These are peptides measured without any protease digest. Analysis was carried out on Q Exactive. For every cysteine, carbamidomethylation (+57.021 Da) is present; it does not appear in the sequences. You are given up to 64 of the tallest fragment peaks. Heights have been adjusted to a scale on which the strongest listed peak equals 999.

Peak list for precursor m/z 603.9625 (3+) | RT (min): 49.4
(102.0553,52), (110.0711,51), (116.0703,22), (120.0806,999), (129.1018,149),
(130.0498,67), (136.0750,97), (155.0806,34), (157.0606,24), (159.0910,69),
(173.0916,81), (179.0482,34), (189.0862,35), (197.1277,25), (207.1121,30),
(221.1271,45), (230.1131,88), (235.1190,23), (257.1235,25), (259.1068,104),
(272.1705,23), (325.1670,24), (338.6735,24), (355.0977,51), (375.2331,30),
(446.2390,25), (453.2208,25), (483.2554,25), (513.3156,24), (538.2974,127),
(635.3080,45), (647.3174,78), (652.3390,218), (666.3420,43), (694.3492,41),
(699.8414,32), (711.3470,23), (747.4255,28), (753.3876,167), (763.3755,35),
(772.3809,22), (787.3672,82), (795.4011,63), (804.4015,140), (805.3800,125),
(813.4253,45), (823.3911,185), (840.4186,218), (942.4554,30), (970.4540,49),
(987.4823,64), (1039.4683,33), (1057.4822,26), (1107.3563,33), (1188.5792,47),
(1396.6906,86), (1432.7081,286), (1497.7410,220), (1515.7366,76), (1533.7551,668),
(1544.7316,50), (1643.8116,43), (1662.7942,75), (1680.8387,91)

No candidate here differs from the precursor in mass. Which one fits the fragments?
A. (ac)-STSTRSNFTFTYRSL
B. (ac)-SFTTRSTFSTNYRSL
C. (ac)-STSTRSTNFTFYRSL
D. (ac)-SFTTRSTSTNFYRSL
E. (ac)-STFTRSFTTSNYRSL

The peptide is (ac)-SFTTRSTFSTNYRSL (B). The matched b and y ions number 4 for A, 15 for B, 4 for C, 10 for D and 10 for E.

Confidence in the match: 0.99
Peak annotations:
ion	m/z
y3	375.2331
y4	538.2974
y5	652.3390
y6	753.3876
y7	840.4186
y8	987.4823
y11^2	666.3420
y12	1432.7081
y13	1533.7551
y14	1680.8387
b1	130.0498
b5	635.3080
b7	823.3911
b8	970.4540
b9	1057.4822
y13-18	1515.7366
y14-18	1662.7942
b2-18	259.1068
b7-18	805.3800
b9-18	1039.4683
b13-18^2	787.3672
a1	102.0553
a7	795.4011
internal ST	189.0862
Imm-F	120.0806
Imm-Y	136.0750